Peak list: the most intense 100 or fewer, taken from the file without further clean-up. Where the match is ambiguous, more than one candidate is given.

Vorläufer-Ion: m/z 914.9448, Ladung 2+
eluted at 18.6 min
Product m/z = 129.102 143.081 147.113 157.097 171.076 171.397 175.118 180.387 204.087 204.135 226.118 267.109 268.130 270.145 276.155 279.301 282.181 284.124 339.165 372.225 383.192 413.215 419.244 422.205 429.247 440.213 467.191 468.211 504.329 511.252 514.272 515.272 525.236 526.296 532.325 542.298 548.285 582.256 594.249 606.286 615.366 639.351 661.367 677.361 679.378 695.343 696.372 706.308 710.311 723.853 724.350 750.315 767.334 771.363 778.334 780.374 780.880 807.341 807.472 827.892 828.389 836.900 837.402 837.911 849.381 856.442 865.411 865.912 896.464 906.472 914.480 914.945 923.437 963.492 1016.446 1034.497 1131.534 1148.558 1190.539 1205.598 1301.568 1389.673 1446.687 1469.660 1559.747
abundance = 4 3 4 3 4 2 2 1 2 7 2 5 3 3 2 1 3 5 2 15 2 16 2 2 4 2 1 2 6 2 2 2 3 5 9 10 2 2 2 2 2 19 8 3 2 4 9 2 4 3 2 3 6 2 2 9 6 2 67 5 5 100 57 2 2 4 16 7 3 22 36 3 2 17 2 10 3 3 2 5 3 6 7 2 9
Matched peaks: 836.900 -> y19²⁺, 837.402 -> y19²⁺ isotope, 906.472 -> y10, 639.351 -> y7, 963.492 -> y11, 865.411 -> y20²⁺, 372.225 -> y4, 542.298 -> y6, 1559.747 -> y18, 780.374 -> y18²⁺, 696.372 -> y8, 865.912 -> y20²⁺ isotope, 1446.687 -> y17, 204.135 -> y2, 1389.673 -> y16, 780.880 -> y18²⁺ isotope, 827.892 -> y19-H2O²⁺, 284.124 -> internal GP[+15.9949]P[+15.9949], 828.389 -> y19-H2O²⁺ isotope, 1205.598 -> y14, 695.343 -> y16²⁺, 429.247 -> y5, 129.102 -> a2, 171.076 -> internal GP[+15.9949], 147.113 -> y1, 723.853 -> y17²⁺, 270.145 -> b3, 268.130 -> internal P[+15.9949]GP, 157.097 -> b2, 914.945 -> prec²⁺, 143.081 -> internal GP[+15.9949]-CO, 1131.534 -> y13-NH3, 1148.558 -> y13, 771.363 -> y18-H2O²⁺, 849.381 -> b10-NH3, 226.118 -> internal AGP, 468.211 -> internal P[+15.9949]P[+15.9949]GPS, 724.350 -> y17²⁺ isotope, 606.286 -> b7-H2O, 422.205 -> b5-H2O, 383.192 -> b4, 440.213 -> b5, 1190.539 -> b14, 923.437 -> b11, 778.334 -> b9-NH3, 339.165 -> internal AGPP[+15.9949]
Best hit: VGP[+15.9949]P[+15.9949]GPSGNAGPP[+15.9949]GPP[+15.9949]GPAGK
How sure: leaning, 65%
Not ruled out: VGP[+15.9949]P[+15.9949]GPSGNAGPP[+15.9949]GP[+15.9949]PGPAGK (doubtful, 5%)
These differ only in where the modification sits.
Observed mass: 1827.875 Da

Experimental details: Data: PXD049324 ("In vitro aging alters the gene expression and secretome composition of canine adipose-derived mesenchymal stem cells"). Sampled organism(s): Canis lupus familiaris. Sample details: strain: adipose-derived mesenchymal stem cells; material: secretome (conditioned culture medium); health: healthy donor; medium: serum-free DMEM low glucose, 48 h; extract: TCA/deoxycholate protein precipitation, trypsin digest. Digestion enzyme: trypsin. Measured on Q Exactive Plus.